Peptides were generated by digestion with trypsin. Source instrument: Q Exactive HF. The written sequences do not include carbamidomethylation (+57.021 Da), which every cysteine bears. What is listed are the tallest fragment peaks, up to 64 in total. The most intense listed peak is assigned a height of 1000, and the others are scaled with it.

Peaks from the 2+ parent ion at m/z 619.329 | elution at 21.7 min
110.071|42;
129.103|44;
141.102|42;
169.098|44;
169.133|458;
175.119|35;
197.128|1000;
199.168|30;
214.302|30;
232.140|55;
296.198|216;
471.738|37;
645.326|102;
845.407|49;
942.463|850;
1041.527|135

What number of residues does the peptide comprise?
13 residues long.

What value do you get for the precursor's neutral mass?
1236.643 Da, where the mass equals 2 times (m/z − 1.00728).

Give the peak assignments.
175.119 -> y1 +R; 232.140 -> y2 +G; 645.326 -> y7; 845.407 -> y9 +AE; 942.463 -> y10 +P; 471.738 -> y10^2+; 1041.527 -> y11 +V; 197.128 -> b2 +PV; 296.198 -> b3 +V; 169.133 -> a2; 141.102 -> internal-PA-CO; 169.098 -> internal-PA

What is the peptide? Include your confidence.
PVVPAEGGAVEGR
Chance of being right: 0.99

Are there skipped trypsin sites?
Missed cleavages: none.

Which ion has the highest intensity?
The ion at m/z 197.128 is b2, corresponding to the first 2 residues (PV), charge 1+.

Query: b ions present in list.
b2 and b3.

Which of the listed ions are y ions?
y1, y2, y7, y9, y10 and y11.